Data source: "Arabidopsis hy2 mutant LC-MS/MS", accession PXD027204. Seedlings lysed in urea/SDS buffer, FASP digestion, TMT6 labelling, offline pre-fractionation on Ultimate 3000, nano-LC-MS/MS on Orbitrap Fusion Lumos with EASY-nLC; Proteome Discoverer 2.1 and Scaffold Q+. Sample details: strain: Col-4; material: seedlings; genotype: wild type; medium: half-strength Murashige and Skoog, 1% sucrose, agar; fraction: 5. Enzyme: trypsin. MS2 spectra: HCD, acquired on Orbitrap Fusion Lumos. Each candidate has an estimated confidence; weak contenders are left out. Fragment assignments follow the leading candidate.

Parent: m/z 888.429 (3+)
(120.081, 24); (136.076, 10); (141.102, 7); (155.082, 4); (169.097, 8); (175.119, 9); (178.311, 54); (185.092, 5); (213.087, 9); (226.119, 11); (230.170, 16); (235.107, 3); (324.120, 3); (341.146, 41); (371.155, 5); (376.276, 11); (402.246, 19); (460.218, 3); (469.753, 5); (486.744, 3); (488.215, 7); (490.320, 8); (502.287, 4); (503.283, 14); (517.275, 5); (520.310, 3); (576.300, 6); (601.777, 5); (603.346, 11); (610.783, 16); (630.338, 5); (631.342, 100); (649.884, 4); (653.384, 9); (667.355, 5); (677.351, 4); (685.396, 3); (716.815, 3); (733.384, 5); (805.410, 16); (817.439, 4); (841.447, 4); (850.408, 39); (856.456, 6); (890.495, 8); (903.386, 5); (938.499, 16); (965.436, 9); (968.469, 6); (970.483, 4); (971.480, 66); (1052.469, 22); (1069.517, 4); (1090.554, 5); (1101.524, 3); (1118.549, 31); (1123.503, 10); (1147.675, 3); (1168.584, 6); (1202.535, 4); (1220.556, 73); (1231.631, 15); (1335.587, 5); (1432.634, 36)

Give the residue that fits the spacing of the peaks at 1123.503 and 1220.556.
The distance between the peaks is 97.053, which fits the residue mass of proline (P), 97.053.

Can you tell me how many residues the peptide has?
21 residues long.

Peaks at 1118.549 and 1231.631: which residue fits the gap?
For a gap of 113.082, the match is leucine or isoleucine (L/I), with residue mass 113.084.

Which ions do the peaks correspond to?
- 631.342: b3+
- 1220.556: y11+
- 971.480: b6+
- 341.146: int. PQD
- 850.408: y7+
- 1432.634: y13+
- 1118.549: b7+
- 120.081: imm(F)
- 1052.469: y9+
- 402.246: y3+
- 230.170: cleaved tag
- 610.783: y11++
- 1231.631: b8+
- 503.283: b2+
- 226.119: int. QP
- 603.346: a3+
- 1123.503: y10+
- 965.436: y8+
- 213.087: int. PD
- 175.119: y1+
- 169.097: int. PA
- 141.102: int. PA-CO
- 488.215: int. PQDF
- 856.456: b5+
- 1335.587: y12+
- 601.777: y11-H2O++
- 371.155: int. DPAS
- 185.092: int. PD-CO
- 1090.554: a7+
- 517.275: y4+
- 1202.535: y11-H2O+
- 1101.524: b7-NH3+

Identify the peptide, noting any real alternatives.
(tmt)-SWQPQDFLPDPASDGFEDQVR
P(correct): 99%

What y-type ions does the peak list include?
y1, y3, y4, y7, y8, y9, y10, y11, y12 and y13.

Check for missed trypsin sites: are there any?
No site was missed.

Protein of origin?
Stearoyl-[acyl-carrier-protein] 9-desaturase 7, chloroplastic (FAB2, O22832), residues 99 to 119 (other genes whose proteins hold it: 2).

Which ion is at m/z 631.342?
m/z 631.342 is labelled b3+, which refers to the first 3 residues (SWQ), charge 1+.